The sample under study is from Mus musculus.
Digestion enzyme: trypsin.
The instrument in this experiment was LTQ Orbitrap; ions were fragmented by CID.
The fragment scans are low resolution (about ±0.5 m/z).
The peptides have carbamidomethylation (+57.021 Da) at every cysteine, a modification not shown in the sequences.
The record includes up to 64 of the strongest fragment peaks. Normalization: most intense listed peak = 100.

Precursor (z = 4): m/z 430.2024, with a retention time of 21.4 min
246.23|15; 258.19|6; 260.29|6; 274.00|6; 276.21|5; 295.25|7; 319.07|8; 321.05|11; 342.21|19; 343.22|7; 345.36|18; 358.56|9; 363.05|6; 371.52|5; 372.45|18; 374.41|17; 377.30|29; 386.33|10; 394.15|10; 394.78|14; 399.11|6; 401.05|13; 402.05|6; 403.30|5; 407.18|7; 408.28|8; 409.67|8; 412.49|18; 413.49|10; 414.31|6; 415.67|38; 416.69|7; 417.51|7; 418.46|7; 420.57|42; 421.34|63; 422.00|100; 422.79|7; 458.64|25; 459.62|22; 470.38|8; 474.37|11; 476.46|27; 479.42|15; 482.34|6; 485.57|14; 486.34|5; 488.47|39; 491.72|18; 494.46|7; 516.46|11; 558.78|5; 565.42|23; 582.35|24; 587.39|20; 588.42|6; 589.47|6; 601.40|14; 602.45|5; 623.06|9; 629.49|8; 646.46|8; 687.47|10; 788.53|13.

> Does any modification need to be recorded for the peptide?
No.

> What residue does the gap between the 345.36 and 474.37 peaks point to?
Gap: 129.01 | Match: glutamate (E) | Residue mass: 129.04

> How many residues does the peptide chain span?
The peptide has 17 residues.

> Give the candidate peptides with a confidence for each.
HPSHSTSPSGPGDEVAR (99%)

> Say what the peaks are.
246.23 [y2+], 345.36 [y3+], 372.45 [y7++], 401.05 [y8++], 415.67 [b13+++], 474.37 [y4+], 479.42 [b10-H2O++], 488.47 [b10++], 565.42 [b12++], 589.47 [y5+], 623.06 [b13++], 646.46 [y6+], 687.47 [b14++]

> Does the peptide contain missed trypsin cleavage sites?
No missed sites.